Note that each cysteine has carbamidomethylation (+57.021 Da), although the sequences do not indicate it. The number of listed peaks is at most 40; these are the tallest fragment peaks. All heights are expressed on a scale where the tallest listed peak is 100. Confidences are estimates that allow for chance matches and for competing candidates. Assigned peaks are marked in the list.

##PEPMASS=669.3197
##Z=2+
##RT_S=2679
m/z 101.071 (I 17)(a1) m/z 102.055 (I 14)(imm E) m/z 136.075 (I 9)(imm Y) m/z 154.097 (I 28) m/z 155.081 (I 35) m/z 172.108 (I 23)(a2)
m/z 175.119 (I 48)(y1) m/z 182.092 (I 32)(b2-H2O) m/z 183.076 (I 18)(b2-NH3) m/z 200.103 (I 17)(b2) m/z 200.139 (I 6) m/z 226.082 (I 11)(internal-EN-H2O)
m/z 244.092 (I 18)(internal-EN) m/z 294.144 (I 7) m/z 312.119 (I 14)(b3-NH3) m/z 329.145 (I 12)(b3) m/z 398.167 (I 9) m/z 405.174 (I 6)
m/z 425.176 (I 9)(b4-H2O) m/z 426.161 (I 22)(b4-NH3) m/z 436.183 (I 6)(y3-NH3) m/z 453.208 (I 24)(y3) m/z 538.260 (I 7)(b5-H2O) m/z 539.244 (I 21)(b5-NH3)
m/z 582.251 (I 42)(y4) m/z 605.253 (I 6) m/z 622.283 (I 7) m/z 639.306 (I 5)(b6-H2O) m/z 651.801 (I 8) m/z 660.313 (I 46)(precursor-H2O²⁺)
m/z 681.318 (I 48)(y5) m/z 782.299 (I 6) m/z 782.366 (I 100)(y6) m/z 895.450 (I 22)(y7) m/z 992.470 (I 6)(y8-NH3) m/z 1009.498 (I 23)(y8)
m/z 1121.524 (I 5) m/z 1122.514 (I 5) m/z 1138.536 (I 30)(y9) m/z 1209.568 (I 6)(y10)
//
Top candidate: QAENLTVEYDR
Chance of being right: 0.99
Mods: none
Calculated monoisotopic mass: 1336.6259 Da
Backbone bonds with an ion: 9 of 10
Neutral mass: 1336.625 Da
Order not fixed by the main ion series: Y9-D10

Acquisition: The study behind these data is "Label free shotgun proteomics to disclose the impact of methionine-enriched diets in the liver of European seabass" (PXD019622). The sample was obtained from Dicentrarchus labrax. Sample details: material: liver; time: 85 days of feeding. Peptides were generated by digestion with trypsin. Measurements were performed with Q Exactive as the instrument.